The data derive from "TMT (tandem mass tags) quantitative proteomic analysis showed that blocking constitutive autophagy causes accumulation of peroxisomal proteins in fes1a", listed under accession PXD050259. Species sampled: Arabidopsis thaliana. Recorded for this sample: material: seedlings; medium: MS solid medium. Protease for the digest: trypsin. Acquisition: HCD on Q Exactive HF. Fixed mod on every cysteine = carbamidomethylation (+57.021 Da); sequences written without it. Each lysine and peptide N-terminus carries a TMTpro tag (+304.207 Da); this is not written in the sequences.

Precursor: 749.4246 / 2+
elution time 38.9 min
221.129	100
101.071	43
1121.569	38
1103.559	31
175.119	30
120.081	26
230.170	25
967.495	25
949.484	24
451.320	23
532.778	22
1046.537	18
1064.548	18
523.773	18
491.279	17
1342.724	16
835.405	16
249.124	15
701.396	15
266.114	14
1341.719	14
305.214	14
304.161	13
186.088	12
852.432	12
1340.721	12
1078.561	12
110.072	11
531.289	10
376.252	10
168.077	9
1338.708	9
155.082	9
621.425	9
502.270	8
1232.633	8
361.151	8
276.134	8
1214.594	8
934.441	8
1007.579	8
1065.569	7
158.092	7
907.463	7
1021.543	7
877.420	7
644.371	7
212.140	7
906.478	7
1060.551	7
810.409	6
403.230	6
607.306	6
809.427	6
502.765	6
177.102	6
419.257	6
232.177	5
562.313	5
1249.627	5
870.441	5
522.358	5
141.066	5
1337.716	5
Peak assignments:
451.320 y(1) +K
621.425 y(3) +GL
1007.579 y(7)
376.252 b(1) +A
491.279 b(2) +D
562.313 b(3) +A
877.420 b(6) +GEE
934.441 b(7) +G
305.214 whole tag
Ranking:
  ADAGEEGLK - 90%
Formula: C52[13C]14H110N12[15N]4O22; Calculated monoisotopic mass: 1496.8332 Da; Share of listed intensity explained: 11%; Bonds covered: 6 of 8; Precursor neutral mass: 1496.835 Da; Order not shown by the fragments: G4-E6